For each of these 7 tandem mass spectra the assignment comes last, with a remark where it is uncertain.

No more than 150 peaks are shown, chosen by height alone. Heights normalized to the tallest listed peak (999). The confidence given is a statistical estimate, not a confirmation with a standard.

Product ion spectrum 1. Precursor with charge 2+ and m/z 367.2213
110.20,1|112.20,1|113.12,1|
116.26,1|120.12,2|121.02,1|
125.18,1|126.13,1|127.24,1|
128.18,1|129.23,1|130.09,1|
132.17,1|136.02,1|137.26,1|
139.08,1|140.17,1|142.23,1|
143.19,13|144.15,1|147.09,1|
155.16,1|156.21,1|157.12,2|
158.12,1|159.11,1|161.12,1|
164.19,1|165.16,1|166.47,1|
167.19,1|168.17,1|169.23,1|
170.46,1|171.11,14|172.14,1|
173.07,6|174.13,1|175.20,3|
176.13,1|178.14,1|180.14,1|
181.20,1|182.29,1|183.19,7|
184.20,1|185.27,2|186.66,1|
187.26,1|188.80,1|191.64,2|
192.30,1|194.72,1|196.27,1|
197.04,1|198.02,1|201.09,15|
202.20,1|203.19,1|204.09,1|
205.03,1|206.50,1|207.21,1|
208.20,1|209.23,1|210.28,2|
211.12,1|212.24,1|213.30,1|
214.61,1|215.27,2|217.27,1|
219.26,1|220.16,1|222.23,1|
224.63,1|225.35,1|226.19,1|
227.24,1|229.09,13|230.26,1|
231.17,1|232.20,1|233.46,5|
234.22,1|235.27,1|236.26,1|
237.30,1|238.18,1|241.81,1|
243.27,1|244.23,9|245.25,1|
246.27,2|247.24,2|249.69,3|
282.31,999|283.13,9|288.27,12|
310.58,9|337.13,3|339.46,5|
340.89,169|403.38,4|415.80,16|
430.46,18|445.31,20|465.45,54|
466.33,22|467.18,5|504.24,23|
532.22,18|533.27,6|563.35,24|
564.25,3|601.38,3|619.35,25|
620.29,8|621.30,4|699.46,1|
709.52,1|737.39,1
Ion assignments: 563.35 = y5, 282.31 = y5++, 564.25 = y5 iso1
Proposed peptide: LGFAGLR (50%); or something else (50%)

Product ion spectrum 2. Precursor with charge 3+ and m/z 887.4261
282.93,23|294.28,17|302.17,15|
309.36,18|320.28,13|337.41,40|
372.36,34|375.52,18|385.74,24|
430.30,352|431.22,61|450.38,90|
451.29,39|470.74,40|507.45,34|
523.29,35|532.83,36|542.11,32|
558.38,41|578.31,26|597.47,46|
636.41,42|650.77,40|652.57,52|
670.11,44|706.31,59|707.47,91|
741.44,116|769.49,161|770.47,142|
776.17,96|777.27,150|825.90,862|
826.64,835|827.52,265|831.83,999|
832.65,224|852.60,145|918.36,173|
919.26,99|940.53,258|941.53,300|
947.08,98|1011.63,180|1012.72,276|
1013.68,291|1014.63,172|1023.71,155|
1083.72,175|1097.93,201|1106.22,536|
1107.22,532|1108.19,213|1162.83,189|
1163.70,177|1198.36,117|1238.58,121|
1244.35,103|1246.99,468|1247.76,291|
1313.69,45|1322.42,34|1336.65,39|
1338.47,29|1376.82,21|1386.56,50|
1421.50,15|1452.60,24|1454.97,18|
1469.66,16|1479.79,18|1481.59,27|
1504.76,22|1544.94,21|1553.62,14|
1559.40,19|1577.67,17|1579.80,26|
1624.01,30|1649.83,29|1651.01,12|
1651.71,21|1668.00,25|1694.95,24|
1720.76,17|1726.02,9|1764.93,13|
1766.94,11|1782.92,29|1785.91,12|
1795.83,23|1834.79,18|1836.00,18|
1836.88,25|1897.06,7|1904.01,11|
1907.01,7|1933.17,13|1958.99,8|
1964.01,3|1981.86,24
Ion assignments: none
Proposed peptide: unidentified

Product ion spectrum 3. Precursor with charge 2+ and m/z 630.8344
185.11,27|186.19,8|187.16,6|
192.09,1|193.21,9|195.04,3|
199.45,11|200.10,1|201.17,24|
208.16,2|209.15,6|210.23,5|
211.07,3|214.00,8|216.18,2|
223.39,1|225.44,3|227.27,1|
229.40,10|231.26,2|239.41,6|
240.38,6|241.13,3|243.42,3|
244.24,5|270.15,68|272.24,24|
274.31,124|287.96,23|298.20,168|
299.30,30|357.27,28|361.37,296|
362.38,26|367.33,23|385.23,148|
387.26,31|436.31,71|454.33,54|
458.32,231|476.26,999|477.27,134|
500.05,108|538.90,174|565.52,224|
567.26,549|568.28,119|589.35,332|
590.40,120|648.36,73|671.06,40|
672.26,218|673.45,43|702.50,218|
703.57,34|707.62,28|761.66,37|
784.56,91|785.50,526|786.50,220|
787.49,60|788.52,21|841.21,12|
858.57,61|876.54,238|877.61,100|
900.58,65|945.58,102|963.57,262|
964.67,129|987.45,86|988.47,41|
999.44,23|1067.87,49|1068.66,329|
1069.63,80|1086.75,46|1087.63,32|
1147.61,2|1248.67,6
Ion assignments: none
Proposed peptide: unknown

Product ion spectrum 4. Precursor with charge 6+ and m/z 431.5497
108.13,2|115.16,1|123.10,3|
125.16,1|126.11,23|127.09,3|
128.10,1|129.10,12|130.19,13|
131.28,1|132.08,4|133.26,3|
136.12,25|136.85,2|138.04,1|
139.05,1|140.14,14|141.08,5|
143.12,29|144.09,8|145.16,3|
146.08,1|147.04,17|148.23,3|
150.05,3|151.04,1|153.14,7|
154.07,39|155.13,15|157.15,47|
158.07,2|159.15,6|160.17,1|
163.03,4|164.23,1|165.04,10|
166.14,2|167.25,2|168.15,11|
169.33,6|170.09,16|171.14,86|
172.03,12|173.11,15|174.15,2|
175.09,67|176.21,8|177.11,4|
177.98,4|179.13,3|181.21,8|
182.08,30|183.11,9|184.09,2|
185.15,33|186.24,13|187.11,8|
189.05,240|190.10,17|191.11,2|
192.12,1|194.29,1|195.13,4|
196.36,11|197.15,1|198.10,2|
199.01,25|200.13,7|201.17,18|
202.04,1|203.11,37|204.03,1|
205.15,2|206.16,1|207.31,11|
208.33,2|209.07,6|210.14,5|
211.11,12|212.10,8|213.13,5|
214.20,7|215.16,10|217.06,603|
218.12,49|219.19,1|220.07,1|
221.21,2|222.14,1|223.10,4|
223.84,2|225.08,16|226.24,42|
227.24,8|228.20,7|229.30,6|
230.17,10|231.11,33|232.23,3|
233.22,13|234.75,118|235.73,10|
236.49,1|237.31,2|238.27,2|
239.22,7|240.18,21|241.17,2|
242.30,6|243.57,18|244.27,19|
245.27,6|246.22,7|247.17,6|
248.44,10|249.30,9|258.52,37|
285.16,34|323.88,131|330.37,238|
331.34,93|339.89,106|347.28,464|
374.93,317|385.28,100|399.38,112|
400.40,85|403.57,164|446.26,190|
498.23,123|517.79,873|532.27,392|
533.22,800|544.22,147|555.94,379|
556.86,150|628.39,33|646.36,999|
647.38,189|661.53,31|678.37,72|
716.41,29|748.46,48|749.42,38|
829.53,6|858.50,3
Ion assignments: none
Proposed peptide: none found

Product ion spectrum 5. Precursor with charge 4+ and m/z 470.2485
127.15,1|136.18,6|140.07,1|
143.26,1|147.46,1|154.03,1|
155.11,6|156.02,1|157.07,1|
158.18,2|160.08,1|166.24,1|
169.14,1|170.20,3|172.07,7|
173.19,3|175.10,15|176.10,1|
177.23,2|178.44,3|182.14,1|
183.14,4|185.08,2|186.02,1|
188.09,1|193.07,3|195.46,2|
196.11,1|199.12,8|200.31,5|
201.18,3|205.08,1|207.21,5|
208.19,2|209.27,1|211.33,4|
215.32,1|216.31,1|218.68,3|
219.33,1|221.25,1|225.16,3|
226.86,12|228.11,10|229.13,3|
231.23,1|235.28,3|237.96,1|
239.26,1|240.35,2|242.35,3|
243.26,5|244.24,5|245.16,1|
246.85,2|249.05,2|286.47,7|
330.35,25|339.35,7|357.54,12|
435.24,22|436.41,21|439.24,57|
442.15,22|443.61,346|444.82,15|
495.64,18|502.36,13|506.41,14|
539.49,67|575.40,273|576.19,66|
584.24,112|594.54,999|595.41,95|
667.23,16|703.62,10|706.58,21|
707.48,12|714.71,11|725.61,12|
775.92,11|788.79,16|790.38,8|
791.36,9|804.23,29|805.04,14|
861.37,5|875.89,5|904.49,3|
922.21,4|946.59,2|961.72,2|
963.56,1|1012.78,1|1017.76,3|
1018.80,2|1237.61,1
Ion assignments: none
Proposed peptide: unassigned

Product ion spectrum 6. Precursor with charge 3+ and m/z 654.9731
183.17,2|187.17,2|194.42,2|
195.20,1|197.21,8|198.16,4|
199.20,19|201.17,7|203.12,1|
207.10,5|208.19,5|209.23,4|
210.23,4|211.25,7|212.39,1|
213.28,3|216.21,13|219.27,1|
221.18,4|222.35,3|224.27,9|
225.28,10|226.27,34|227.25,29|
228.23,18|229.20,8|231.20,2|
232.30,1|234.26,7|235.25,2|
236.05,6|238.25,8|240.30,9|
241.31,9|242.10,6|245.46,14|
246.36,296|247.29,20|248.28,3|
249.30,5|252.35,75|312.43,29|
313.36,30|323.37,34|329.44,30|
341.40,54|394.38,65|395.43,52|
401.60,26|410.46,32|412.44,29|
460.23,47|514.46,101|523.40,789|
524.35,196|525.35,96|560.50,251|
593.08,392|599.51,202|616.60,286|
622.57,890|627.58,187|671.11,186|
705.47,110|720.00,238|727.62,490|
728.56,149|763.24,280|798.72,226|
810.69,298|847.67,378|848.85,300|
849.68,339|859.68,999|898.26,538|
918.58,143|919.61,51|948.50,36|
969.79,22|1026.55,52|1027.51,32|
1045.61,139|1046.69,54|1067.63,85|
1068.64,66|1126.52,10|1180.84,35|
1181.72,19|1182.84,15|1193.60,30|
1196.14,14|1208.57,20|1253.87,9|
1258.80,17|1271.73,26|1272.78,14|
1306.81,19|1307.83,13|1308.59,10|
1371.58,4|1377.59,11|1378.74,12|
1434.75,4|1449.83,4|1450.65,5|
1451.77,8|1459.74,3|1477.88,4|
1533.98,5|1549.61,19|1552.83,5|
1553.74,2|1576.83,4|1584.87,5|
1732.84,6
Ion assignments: none
Proposed peptide: none found

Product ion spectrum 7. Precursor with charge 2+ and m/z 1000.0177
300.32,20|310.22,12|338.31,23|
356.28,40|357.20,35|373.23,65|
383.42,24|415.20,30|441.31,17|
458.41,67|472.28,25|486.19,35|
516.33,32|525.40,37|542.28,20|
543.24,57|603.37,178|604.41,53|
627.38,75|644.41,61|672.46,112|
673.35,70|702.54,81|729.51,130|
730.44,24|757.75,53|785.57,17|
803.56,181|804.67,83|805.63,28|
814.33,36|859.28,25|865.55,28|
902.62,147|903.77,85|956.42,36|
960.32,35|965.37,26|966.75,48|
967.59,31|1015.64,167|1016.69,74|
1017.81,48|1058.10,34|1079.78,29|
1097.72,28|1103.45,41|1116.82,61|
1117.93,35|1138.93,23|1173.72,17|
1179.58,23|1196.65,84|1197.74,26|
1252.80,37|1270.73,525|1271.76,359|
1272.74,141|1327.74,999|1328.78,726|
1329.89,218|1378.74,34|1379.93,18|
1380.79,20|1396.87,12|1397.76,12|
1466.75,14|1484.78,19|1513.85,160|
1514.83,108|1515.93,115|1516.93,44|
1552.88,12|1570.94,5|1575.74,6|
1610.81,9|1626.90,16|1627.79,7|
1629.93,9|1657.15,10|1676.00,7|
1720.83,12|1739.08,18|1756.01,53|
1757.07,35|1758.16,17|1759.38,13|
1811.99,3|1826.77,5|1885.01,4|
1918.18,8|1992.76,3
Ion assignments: none
Proposed peptide: no peptide assigned

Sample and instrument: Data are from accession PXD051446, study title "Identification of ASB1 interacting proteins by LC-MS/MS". The sample was sourced from Mus musculus. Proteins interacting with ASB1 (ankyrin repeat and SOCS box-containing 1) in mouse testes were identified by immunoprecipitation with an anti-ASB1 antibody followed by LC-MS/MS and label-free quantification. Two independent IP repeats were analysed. Digestion was done with trypsin. Run on LTQ Orbitrap Velos. Low-resolution MS/MS; allow 0.5 m/z on fragment masses.